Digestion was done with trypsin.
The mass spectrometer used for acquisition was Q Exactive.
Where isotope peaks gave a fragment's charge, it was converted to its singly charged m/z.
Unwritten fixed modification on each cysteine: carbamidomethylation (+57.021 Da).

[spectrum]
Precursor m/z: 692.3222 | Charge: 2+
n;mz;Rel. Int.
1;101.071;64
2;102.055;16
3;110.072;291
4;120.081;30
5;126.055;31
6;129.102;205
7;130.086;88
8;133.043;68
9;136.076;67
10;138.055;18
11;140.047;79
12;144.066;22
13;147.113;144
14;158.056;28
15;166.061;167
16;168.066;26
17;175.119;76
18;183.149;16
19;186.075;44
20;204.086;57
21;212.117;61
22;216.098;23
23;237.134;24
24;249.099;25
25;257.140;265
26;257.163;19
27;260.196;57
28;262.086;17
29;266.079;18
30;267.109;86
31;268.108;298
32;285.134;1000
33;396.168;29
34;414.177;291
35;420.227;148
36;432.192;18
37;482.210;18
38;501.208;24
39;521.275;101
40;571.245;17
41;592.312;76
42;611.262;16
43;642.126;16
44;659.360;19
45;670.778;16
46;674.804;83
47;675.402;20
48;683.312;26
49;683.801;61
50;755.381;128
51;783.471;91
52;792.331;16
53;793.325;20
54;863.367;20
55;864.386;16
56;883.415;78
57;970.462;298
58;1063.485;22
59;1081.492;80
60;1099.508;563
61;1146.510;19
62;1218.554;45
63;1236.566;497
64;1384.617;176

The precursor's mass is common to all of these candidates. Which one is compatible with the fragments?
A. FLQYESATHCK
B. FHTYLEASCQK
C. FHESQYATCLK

C: FHESQYATCLK. The counts of b and y ions that match are 2 for A, 4 for B and 14 for C.

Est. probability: 99%
Identified fragments: 147.11 is y1; 260.20 is y2; 420.23 is y3; 521.28 is y4; 592.31 is y5; 755.38 is y6; 970.46 is y8; 1099.51 is y9; 1236.57 is y10; 285.13 is b2; 414.18 is b3; 501.21 is b4; 792.33 is b6; 863.37 is b7; 129.10 is y1-H2O; 130.09 is y1-NH3; 1081.49 is y9-H2O; 1218.55 is y10-H2O; 396.17 is b3-H2O; 611.26 is b5-H2O; 257.14 is a2; 683.31 is precursor-H2O²⁺; 683.80 is precursor-NH3²⁺; 216.10 is SQ internal; 249.10 is HE-H2O internal; 262.09 is TC internal; 267.11 is HE internal; 101.07 is immonium Q; 102.06 is immonium E; 110.07 is immonium H; 120.08 is immonium F; 133.04 is immonium C(cam); 136.08 is immonium Y